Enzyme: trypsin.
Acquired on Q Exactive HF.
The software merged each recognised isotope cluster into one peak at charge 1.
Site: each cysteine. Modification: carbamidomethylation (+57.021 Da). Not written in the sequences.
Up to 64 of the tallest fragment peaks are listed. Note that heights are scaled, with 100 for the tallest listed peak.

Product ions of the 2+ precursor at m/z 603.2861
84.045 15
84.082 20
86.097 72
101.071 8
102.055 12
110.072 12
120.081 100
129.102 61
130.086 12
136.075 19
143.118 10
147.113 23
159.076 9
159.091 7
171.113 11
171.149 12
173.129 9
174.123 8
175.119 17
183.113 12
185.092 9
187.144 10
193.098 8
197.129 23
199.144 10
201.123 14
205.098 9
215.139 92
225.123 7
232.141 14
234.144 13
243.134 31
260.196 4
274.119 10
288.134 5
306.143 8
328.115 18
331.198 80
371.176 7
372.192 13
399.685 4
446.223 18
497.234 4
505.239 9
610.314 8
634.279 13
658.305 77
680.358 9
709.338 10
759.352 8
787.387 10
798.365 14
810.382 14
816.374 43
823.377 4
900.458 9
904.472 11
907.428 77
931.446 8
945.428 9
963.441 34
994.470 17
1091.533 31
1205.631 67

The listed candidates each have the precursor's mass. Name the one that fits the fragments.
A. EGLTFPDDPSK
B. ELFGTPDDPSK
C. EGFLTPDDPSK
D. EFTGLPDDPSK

Option B. Counting the matched b and y ions gives 5 for A, 9 for B, 6 for C and 5 for D.

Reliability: 99%
Fragment annotation: 84.045 = imm(E-H2O) | 84.082 = imm(K-NH3) | 86.097 = imm(L/I) | 102.055 = a_1 | 120.081 = imm(F) | 129.102 = y_1-H2O | 130.086 = y_1-NH3 | 147.113 = y_1 | 159.076 = int(GT) | 185.092 = int(PS) | 205.098 = int(FG) | 215.139 = a_2 | 225.123 = b_2-H2O | 234.144 = y_2 | 243.134 = b_2 | 288.134 = int(FGT-H2O) | 306.143 = int(FGT) | 328.115 = int(PDD) | 331.198 = y_3 | 371.176 = y_7-H2O^2 | 372.192 = b_3-H2O | 399.685 = y_8-H2O^2 | 446.223 = y_4 | 658.305 = y_6 | 759.352 = y_7 | 798.365 = y_8-H2O | 816.374 = y_8 | 945.428 = y_9-H2O | 963.441 = y_9